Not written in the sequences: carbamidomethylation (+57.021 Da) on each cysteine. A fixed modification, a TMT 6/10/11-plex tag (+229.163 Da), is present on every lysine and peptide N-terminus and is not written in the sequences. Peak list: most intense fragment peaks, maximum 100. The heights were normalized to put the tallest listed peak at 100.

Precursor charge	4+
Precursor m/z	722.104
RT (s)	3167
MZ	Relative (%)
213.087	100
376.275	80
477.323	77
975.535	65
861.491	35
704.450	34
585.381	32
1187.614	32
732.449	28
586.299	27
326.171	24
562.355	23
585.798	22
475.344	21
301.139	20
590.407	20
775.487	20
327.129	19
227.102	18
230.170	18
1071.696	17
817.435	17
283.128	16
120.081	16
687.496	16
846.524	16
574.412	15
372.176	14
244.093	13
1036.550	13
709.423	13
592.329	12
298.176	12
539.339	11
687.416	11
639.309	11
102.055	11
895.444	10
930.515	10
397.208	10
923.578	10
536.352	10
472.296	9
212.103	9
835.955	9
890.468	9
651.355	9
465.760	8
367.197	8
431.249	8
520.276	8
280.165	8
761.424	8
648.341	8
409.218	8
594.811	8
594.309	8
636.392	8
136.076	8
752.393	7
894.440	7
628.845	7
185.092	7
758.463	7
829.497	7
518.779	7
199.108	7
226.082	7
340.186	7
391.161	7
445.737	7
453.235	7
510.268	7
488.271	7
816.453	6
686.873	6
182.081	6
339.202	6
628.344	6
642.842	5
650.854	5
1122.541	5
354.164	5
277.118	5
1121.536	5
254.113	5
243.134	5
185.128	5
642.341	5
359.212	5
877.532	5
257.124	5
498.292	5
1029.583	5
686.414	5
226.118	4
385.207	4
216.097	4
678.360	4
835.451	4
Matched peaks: Imm-E = 102.055, Imm-F = 120.081, Imm-Y = 136.076, cleaved tag = 230.170, b2-NH3 = 488.271, y4 = 510.268, b3 = 592.329, y5 = 639.309, y6 = 752.393, b5 = 817.435
Assignment: QFSPQQQNEASQAMSELLEATYR, probability 90%
PTMs: only the fixed ones
Intensity explained: 8%
Bond coverage: 5 of 22
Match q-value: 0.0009
Taxon: Oceanidesulfovibrio marinus
Order not shown by the fragments: Q1-S3, P4-Q5, Q6-L17, A20-R23

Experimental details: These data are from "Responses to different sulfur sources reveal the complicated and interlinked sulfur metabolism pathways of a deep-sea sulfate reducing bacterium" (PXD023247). Organism: Oceanidesulfovibrio marinus. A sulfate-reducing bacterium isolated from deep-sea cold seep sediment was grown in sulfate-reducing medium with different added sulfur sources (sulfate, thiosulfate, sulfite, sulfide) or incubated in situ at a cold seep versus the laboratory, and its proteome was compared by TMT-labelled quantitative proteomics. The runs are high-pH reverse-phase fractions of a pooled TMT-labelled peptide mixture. Sample details: run type: fraction series; strain: CS1; material: cells. Protease for the digest: trypsin. Acquired on Q Exactive Plus with HCD.